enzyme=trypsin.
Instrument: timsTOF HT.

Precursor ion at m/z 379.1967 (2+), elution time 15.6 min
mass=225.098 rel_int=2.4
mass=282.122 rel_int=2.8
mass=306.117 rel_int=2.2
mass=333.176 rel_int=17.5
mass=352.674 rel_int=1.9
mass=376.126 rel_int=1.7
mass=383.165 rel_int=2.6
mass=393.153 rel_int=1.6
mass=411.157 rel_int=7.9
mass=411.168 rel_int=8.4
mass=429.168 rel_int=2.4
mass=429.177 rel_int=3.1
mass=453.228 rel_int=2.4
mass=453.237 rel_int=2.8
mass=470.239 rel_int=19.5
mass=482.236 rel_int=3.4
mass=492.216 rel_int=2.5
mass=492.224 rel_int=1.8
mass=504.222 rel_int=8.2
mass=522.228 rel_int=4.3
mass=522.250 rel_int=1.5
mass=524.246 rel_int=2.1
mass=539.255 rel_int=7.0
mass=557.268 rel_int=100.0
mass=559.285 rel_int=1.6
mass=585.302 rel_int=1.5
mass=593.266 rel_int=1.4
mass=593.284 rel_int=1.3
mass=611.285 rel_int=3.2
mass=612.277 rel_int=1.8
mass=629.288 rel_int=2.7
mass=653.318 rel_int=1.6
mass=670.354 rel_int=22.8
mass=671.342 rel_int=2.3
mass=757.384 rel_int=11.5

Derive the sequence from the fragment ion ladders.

Precursor record: m/z 379.1967 | charge 2+ | neutral mass 756.379 Da.

y ladder as read from the C-terminus, with water plus a proton (19.018) as the base:
y? 333.176: +314.158 = a gap that may be K + W (this step gives no order)
y? 470.239: +137.063 = H
y? 557.268: +87.029 = S
y? 670.354: +113.086 = L/I
MH+ minus the last y ion: 87.03 = S

We read the b series from the N-terminus, starting from a proton (1.007):
b? 482.236: +481.229 = an unassigned stretch
b? 611.285: +129.049 = E
Subtracting water and the last b ion from MH+: 128.09 = K

From b 482.236, y 333.176 and the neutral mass: 57.02 = G

Record: peptide SLSHGEK, matched; mass 756.377 Da, calculated. Note that the steps do not separate L from I.

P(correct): 99%
Fragment assignments: SH internal = 225.10, SHG internal = 282.12, y3 = 333.18, y4 = 470.24, b5 = 482.24, y5-H2O = 539.26, y5 = 557.27, b6-H2O = 593.27, b6 = 611.29, y6-NH3 = 653.32, y6 = 670.35, parent = 757.38